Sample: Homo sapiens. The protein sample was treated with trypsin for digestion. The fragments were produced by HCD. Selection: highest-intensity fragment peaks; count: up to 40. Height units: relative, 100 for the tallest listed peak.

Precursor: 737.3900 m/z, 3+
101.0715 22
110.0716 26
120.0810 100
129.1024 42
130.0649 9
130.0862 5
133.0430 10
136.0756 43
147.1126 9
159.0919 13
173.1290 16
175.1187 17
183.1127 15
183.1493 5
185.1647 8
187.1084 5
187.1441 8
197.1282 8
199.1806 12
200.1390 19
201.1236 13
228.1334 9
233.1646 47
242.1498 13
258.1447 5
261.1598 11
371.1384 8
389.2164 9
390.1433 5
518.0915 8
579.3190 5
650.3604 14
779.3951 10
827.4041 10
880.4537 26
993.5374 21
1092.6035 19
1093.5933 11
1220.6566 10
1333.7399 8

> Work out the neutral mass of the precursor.
Neutral mass = 3 × (m/z − 1.00728) = 2209.148 Da.

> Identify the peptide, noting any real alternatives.
FIQVC(+57.02)TQLQVLTEAFREK
Reliability: 99%

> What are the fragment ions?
{"imm Q": 101.0715, "imm F": 120.0810, "y1-18": 129.1024, "y1-17": 130.0862, "imm C(cam)": 133.0430, "y1": 147.1126, "internal QV-28": 200.1390, "internal QV": 228.1334, "a2": 233.1646, "internal IQ": 242.1498, "y2-18": 258.1447, "b2": 261.1598, "b3": 389.2164, "internal C(+57.02)TQ": 390.1433, "y4": 579.3190, "y5": 650.3604, "y6": 779.3951, "y7": 880.4537, "y8": 993.5374, "y9": 1092.6035, "y10": 1220.6566, "y11": 1333.7399}